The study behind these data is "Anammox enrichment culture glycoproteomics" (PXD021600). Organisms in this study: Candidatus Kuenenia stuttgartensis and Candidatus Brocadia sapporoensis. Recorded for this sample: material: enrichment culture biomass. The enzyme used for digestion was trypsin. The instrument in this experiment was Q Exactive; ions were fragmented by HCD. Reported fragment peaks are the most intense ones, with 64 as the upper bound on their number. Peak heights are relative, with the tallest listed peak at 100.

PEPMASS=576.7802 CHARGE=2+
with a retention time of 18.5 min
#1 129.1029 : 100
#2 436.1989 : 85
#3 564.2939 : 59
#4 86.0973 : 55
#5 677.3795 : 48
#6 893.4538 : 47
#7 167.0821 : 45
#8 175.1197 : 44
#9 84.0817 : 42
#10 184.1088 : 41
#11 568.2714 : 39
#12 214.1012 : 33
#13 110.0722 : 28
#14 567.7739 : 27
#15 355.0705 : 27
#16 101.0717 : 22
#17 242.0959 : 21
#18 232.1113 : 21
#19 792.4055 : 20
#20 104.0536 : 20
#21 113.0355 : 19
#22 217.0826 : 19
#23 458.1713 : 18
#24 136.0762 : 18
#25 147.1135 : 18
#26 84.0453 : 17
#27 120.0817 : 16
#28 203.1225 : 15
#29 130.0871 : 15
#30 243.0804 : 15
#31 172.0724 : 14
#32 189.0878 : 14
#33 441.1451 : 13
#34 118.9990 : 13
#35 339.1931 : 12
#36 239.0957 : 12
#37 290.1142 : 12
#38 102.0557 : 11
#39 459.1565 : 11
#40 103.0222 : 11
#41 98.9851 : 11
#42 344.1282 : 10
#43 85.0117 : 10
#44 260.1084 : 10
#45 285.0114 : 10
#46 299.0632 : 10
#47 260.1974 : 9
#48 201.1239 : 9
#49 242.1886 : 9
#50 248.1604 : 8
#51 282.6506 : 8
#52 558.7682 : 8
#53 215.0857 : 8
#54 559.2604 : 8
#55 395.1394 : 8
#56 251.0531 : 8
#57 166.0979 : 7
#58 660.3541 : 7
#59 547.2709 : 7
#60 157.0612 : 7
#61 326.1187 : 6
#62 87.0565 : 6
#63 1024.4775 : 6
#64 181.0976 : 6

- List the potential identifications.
  QMTDLKGTCR (0.99)

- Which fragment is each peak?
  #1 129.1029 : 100 [unassigned]
#2 436.1989 : 85 [y4]
#3 564.2939 : 59 [y5]
#4 86.0973 : 55 [Imm-L/I]
#5 677.3795 : 48 [y6]
#6 893.4538 : 47 [y8]
#7 167.0821 : 45 [unassigned]
#8 175.1197 : 44 [y1]
#9 84.0817 : 42 [Imm-K-NH3]
#10 184.1088 : 41 [unassigned]
#11 568.2714 : 39 [p-NH3(2+)]
#12 214.1012 : 33 [unassigned]
#13 110.0722 : 28 [unassigned]
#14 567.7739 : 27 [p-H2O(2+)]
#15 355.0705 : 27 [unassigned]
#16 101.0717 : 22 [a1]
#17 242.0959 : 21 [b2-H2O]
#18 232.1113 : 21 [a2]
#19 792.4055 : 20 [y7]
#20 104.0536 : 20 [Imm-M]
#21 113.0355 : 19 [unassigned]
#22 217.0826 : 19 [int(TD)]
#23 458.1713 : 18 [b4-H2O]
#24 136.0762 : 18 [unassigned]
#25 147.1135 : 18 [unassigned]
#26 84.0453 : 17 [Imm-Q-NH3]
#27 120.0817 : 16 [unassigned]
#28 203.1225 : 15 [unassigned]
#29 130.0871 : 15 [unassigned]
#30 243.0804 : 15 [b2-NH3]
#31 172.0724 : 14 [unassigned]
#32 189.0878 : 14 [int(TD-CO)]
#33 441.1451 : 13 [unassigned]
#34 118.9990 : 13 [unassigned]
#35 339.1931 : 12 [y6(2+)]
#36 239.0957 : 12 [unassigned]
#37 290.1142 : 12 [unassigned]
#38 102.0557 : 11 [unassigned]
#39 459.1565 : 11 [b4-NH3]
#40 103.0222 : 11 [unassigned]
#41 98.9851 : 11 [unassigned]
#42 344.1282 : 10 [b3-NH3]
#43 85.0117 : 10 [unassigned]
#44 260.1084 : 10 [b2]
#45 285.0114 : 10 [unassigned]
#46 299.0632 : 10 [unassigned]
#47 260.1974 : 9 [unassigned]
#48 201.1239 : 9 [unassigned]
#49 242.1886 : 9 [int(LK)]
#50 248.1604 : 8 [unassigned]
#51 282.6506 : 8 [y5(2+)]
#52 558.7682 : 8 [unassigned]
#53 215.0857 : 8 [unassigned]
#54 559.2604 : 8 [unassigned]
#55 395.1394 : 8 [unassigned]
#56 251.0531 : 8 [unassigned]
#57 166.0979 : 7 [unassigned]
#58 660.3541 : 7 [y6-NH3]
#59 547.2709 : 7 [y5-NH3]
#60 157.0612 : 7 [unassigned]
#61 326.1187 : 6 [unassigned]
#62 87.0565 : 6 [unassigned]
#63 1024.4775 : 6 [unassigned]
#64 181.0976 : 6 [unassigned]

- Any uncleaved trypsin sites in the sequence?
  1 altogether: after K6.

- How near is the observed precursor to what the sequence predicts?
  Error +2.7 ppm vs. calculated m/z 576.7786.